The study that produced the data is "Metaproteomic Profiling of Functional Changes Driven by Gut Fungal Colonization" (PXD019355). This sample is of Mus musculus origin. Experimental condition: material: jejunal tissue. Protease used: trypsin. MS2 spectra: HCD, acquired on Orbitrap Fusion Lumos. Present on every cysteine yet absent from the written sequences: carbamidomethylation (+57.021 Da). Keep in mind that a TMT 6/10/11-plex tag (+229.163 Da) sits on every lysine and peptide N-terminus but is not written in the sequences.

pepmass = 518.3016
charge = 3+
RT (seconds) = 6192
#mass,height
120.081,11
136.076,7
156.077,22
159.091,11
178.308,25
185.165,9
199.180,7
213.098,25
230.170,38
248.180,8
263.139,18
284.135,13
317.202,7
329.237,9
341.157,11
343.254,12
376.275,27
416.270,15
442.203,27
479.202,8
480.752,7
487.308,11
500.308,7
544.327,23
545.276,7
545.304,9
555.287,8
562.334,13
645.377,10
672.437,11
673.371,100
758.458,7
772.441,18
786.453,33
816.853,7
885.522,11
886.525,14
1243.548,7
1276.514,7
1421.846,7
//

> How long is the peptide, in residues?
Peptide length = 14 residues.

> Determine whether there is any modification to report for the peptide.
Modifications to report: none.

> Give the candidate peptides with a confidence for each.
SVAGEIVLITGAGH 99%

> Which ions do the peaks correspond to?
mz,ion
156.077,y1
213.098,y2
230.170,cleaved tag
284.135,y3
317.202,b1
341.157,y4
416.270,b2
442.203,y5
487.308,b3
544.327,b4
555.287,y6
645.377,a5
673.371,b5
758.458,a6
786.453,b6
885.522,b7

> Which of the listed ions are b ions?
b1, b2, b3, b4, b5, b6 and b7.

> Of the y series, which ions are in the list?
y1, y2, y3, y4, y5 and y6.